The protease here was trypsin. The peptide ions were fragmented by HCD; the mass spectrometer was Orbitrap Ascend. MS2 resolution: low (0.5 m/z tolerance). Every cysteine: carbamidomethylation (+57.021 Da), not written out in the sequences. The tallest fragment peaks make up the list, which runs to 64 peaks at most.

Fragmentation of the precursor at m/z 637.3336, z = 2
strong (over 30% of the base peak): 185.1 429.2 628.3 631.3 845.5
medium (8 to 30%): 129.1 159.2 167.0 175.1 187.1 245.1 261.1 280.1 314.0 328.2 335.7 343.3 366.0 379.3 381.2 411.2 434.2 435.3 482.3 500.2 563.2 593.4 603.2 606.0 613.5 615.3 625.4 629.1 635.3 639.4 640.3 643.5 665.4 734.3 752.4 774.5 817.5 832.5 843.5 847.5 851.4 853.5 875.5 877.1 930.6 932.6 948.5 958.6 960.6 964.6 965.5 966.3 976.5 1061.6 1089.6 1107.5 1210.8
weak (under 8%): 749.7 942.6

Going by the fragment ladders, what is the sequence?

Precursor at m/z 637.3336 and 2+, hence neutral mass 1272.653 Da.

y series, C-terminal residue first, counted from water plus a proton (19.018):
y 185.1: +166.1 = a gap of unknown composition
y 643.5: +458.4 = a gap of unknown composition
y 774.5: +131.0 = M
y 845.5: +71.0 = A
y 960.6: +115.1 = D
y 1107.5: +146.9 = F
Difference between MH+ and the last y ion: 166.2 = a gap of unknown composition

Start at 1.007 (a proton) and follow the b series from the N-terminus:
b 314.0: +313.0 = a gap of unknown composition
b 429.2: +115.2 = D
b 500.2: +71.0 = A
b 631.3: +131.1 = M
b 875.5: +244.2 = maybe D + E, or F + P, or L/I + M, or M(+15.99) + P; order not shown
b 976.5: +101.0 = T
b 1089.6: +113.1 = L/I
Subtract the last b ion from the whole peptide (MH+, less water): 166.0 = a gap of unknown composition

Combined: (166.2 Da)FDAM(244.2 Da)TL(166.1 Da). These steps give only the mass of each gap. Each L may be isoleucine.

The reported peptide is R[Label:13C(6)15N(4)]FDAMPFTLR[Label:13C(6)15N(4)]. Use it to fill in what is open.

Gap 166.2 -> R[Label:13C(6)15N(4)] (166.109)
Gap 244.2 -> PF (244.121)
Gap 166.1 -> R[Label:13C(6)15N(4)] (166.109)
Its calculated mass is 1272.655 Da, and the precursor gives 1272.653.

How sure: almost certain
What each peak is: 628.3: precursor-H2O^2; 845.5: y7; 631.3: b5; 185.1: y1; 429.2: b3; 500.2: b4; 643.5: y5; 1107.5: y9; 875.5: b7; 314.0: b2; 960.6: y8; 625.4: y5-H2O; 167.0: y1-H2O; 958.6: b8-H2O; 411.2: b3-H2O; 976.5: b8; 482.3: b4-H2O; 1089.6: b9; 381.2: y3-H2O; 774.5: y6; 942.6: y8-H2O